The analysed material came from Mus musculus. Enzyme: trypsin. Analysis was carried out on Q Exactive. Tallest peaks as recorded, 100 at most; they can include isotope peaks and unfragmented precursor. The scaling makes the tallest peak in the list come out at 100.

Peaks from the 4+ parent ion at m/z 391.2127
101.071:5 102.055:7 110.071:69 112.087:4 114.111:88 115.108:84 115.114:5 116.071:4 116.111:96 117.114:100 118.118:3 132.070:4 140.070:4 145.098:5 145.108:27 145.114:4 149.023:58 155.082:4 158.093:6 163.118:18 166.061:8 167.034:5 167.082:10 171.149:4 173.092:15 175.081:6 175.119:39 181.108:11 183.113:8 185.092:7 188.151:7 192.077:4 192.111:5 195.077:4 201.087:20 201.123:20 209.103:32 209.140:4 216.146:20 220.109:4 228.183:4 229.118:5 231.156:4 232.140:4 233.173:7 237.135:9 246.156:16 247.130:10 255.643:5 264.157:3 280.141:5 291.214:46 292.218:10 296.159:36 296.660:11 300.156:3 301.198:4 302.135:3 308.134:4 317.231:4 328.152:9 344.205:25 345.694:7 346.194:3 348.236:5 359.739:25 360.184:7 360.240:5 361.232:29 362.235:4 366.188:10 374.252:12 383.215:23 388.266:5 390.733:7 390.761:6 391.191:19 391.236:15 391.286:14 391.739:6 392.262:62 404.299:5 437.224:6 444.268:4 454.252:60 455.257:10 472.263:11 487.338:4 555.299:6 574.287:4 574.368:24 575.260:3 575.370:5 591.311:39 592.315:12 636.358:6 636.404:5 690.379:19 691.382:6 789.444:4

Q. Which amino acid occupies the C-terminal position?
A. R = arginine.

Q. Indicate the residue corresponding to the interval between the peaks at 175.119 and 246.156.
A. For a gap of 71.037, the match is alanine (A), with residue mass 71.037.

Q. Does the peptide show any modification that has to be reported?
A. Yes, as follows: an iTRAQ 4-plex tag on the N-terminus.

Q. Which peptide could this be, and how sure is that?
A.
1) [iTRAQ4plex]-AQQTAEVVHAHAR, 99%

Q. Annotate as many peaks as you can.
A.
imm(Q)	101.07
imm(E)	102.06
imm(H)	110.07
imm(R-NH3)	112.09
reporter ion	114.11
reporter ion	115.11
reporter ion	115.11
reporter ion	116.11
reporter ion	117.11
reporter ion isotope	118.12
int TA-CO	145.10
whole tag	145.11
int TA-H2O	155.08
y1-NH3	158.09
int TA	173.09
y1	175.12
int HA-CO	181.11
a1	188.15
y3^2	192.11
int AE	201.09
int EV-CO	201.12
int HA	209.10
int VH-CO	209.14
b1	216.15
int EV	229.12
int VH	237.14
y2	246.16
int AHA	280.14
y5^2	296.16
y5^2 isotope	296.66
int AEV	300.16
int TAE	302.14
b2	344.21
y6^2	345.69
y6^2 isotope	346.19
y3-NH3	366.19
y3	383.22
y4-NH3	437.22
a3	444.27
y4	454.25
y4 isotope	455.26
b3	472.26
b4-H2O	555.30
y5-NH3	574.29
y5	591.31
y5 isotope	592.32
y6	690.38
y6 isotope	691.38
y7	789.44

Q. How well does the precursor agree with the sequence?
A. Expected m/z 391.2133; deviation -1.6 ppm.

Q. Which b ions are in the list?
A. b1, b2 and b3.

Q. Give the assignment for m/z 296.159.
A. Ion y5^2 is the peak at m/z 296.159: the last 5 residues (HAHAR), charge 2+.